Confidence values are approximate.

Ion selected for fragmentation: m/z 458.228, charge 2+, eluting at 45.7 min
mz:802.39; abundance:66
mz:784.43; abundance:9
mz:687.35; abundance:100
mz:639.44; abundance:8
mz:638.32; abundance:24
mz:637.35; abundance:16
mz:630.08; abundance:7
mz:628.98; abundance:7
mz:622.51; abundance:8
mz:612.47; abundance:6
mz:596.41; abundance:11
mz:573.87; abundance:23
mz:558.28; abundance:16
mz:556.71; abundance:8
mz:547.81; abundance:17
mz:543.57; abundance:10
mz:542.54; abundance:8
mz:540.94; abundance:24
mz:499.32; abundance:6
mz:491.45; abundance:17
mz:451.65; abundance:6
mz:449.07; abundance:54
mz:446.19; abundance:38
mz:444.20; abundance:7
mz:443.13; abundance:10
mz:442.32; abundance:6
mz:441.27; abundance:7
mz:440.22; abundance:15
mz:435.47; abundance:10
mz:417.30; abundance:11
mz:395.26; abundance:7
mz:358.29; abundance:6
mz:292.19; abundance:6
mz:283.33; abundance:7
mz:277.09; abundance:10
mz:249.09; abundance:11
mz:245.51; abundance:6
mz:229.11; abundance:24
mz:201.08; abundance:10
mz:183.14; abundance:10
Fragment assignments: y3 +TFK at 395.26, y4 +Y at 558.28, y5 +E at 687.35, y6 +D at 802.39, b2 +ID at 229.11, b3 +E at 358.29, y2-NH3 at 277.09, y6-H2O at 784.43, a2 at 201.08, prec-H2O^2 at 449.07
Rank 1: IDEYTFK
Estimated probability: 0.99
Modified residues: none
Calculated mass: 914.4385 Da
Matched intensity: 46%
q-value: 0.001
From protein: Alanine racemase 2 (alr2, P63482)
Location: 329-335
Organism: Staphylococcus aureus
Observed mass: 914.441 Da
Order not fixed by the main ion series: T5-K7

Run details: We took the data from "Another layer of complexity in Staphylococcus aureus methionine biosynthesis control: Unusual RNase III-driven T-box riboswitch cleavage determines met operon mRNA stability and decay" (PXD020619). Sample origin: Staphylococcus aureus subsp. aureus str. Newman. The sample: strain: Newman; material: cells; medium: chemically defined medium without methionine; treatment: methionine addition after methionine deprivation; dose: 10 mM methionine; time: 240 min after methionine addition; method: Orbitrap Elite, label-free. Protein digestion was performed with trypsin. Fragmented by CID. Fragment m/z values are accurate only to about 0.5.